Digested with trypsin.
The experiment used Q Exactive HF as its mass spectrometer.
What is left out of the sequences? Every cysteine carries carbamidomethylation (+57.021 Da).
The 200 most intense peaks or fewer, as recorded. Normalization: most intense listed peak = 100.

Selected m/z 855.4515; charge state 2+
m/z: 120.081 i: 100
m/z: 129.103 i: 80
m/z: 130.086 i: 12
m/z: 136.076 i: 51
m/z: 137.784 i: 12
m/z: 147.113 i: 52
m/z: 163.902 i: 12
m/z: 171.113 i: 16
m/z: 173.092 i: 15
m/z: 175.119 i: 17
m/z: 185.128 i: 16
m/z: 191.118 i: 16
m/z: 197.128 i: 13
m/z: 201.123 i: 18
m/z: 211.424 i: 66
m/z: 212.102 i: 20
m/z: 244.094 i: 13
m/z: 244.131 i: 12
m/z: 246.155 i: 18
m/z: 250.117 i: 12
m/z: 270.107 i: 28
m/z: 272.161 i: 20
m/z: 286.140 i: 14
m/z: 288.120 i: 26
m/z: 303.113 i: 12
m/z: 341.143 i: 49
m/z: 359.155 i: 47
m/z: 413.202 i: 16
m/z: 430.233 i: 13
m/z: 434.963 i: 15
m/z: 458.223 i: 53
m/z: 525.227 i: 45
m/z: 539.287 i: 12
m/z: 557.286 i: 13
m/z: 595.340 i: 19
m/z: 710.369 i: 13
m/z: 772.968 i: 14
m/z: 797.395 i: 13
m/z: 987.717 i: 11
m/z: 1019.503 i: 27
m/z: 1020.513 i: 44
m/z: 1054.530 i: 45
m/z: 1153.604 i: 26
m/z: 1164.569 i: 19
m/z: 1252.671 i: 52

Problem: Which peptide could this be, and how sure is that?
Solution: ADTAVVVGTVSDYLTAK - 99%

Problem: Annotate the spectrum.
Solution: y(1)-H2O (129.103), y(1)-NH3 (130.086), imm(Y) (136.076), y(1) (147.113), internal-AV (171.113), internal-TA (173.092), y(2)-NH3 (201.123), b(3)-H2O (270.107), internal-TAV (272.161), b(3) (288.120), b(4)-H2O (341.143), b(4) (359.155), b(5) (458.223), b(6)-H2O (539.287), b(6) (557.286), y(5) (595.340), y(6) (710.369), y(7) (797.395), y(10) (1054.530), y(11) (1153.604), y(12) (1252.671)

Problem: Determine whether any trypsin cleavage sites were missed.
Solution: No, none.

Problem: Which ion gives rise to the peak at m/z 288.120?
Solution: The ion b(3) gives the peak at m/z 288.120; it corresponds to the first 3 residues (ADT), charge 1+.